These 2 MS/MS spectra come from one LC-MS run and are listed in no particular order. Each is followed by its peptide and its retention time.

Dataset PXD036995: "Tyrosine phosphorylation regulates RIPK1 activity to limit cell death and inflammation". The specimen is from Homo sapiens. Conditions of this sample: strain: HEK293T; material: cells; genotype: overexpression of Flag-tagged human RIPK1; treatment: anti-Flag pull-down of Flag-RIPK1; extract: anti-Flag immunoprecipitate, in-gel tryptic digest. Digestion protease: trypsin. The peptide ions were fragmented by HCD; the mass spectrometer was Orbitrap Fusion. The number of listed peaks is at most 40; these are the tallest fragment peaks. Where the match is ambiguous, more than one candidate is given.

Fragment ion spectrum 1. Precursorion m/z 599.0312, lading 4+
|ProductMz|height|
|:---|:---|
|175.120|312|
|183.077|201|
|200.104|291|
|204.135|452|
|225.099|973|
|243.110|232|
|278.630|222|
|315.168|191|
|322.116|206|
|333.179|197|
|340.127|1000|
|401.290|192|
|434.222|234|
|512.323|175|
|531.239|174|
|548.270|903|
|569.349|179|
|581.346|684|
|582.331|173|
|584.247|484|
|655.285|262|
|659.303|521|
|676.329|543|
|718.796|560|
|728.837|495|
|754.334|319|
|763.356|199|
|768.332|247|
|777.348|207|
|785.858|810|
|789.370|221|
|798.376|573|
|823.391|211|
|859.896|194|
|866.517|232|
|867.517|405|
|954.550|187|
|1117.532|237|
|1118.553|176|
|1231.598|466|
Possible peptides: {"SHDPFAQQRPYENFQNTEGK": "confident, 99%"}
Fragment matches: 204.135 = y2 | 333.179 = y3 | 434.222 = y4 | 548.270 = y5 | 676.329 = y6 | 823.391 = y7 | 225.099 = b2 | 340.127 = b3 | 584.247 = b5 | 655.285 = b6 | 728.837 = b12 2+ | 785.858 = b13 2+ | 315.168 = y3-H2O | 531.239 = y5-NH3 | 659.303 = y6-NH3 | 322.116 = b3-H2O | 777.348 = b13-NH3 2+ | 798.376 = prec 3+ | 200.104 = internal AQ | 243.110 = internal QN
Eluted at 37.2 min

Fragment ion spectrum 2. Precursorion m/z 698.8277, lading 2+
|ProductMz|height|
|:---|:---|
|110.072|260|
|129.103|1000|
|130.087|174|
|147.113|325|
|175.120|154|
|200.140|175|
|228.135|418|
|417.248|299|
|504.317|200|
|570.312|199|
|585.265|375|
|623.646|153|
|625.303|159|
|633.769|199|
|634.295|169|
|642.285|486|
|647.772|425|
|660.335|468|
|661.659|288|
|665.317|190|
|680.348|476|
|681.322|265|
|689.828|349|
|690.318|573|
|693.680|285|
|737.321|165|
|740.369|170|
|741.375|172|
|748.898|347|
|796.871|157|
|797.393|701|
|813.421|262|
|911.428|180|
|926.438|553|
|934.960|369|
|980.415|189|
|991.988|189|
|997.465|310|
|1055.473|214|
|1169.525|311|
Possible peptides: {"LNNEEHNELRE": "confident, 99%"}
Fragment matches: 417.248 = y3 | 660.335 = y5 | 797.393 = y6 | 926.438 = y7 | 1055.473 = y8 | 1169.525 = y9 | 585.265 = y9 2+ | 642.285 = y10 2+ | 228.135 = b2 | 737.321 = b6 | 980.415 = b8 | 625.303 = b10 2+ | 633.769 = y10-NH3 2+ | 200.140 = a2 | 689.828 = prec-H2O 2+ | 690.318 = prec-NH3 2+ | 110.072 = H immonium
Eluted at 28.5 min